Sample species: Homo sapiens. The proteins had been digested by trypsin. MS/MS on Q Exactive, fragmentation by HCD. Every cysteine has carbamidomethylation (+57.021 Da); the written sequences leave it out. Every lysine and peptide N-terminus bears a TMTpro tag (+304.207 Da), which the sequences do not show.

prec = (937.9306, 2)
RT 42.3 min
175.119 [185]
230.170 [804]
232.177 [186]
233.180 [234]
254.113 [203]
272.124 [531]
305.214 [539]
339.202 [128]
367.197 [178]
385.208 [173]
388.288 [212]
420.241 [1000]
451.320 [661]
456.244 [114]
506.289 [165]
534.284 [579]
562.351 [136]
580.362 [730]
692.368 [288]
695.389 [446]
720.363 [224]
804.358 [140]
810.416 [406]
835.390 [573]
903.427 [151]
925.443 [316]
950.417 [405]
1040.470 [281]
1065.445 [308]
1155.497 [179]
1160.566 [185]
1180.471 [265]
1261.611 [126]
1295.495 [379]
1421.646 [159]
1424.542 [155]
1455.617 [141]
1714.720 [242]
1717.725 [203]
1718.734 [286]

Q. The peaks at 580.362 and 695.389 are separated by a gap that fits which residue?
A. The spacing comes out at 115.027. That corresponds to aspartate (D), residue mass 115.027.

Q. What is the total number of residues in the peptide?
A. Residues: 10.

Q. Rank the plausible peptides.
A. DNWDDDDDEK - 99%

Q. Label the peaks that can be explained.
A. y1 (451.320) | y2 (580.362) | y3 (695.389) | y4 (810.416) | y5 (925.443) | y6 (1040.470) | y7 (1155.497) | y9 (1455.617) | b1 (420.241) | b2 (534.284) | b3 (720.363) | b4 (835.390) | b5 (950.417) | b6 (1065.445) | b7 (1180.471) | b8 (1295.495) | b9 (1424.542) | y2-H2O (562.351) | a2 (506.289) | a3 (692.368) | intact tag (305.214)